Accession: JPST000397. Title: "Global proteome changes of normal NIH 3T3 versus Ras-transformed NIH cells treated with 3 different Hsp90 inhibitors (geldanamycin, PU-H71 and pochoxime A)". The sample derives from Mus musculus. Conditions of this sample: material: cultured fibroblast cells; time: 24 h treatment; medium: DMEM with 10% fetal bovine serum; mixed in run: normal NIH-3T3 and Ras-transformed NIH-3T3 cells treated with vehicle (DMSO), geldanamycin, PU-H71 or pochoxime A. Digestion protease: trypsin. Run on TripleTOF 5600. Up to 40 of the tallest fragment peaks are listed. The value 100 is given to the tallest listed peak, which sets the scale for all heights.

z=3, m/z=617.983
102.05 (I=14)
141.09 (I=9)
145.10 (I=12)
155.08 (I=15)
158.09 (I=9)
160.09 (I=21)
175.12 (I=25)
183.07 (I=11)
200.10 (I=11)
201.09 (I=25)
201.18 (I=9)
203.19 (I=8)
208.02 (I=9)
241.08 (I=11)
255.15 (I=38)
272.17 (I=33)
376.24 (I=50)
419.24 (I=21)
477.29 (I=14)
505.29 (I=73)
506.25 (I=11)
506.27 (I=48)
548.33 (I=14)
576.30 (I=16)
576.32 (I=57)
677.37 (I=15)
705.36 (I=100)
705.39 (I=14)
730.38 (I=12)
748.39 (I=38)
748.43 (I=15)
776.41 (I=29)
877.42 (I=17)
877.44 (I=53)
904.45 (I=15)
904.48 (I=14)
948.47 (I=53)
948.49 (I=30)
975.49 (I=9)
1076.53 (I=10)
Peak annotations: 175.12 (y1 +R), 272.17 (y2 +P), 419.24 (y3 +F), 506.27 (y4 +S), 748.39 (y6 +EL), 877.44 (y7 +E), 948.49 (y8 +A), 1076.53 (y9 +Q), 376.24 (b1 +[+304.2054]-A), 505.29 (b2 +E), 576.32 (b3 +A), 705.36 (b4 +E), 776.41 (b5 +A), 904.48 (b6 +Q), 975.49 (b7 +A), 255.15 (y2-17), 730.38 (y6-18), 477.29 (a2), 548.33 (a3), 183.07 (internal EA-18), 200.10 (internal AQ), 201.09 (internal EA), 102.05 (imm(E))
Peptide: [+304.2054]-AEAEAQAEELSFPR - near certain
Elemental formula: C73[13C]7H126N21[15N]O28 | Share of listed intensity explained: 74%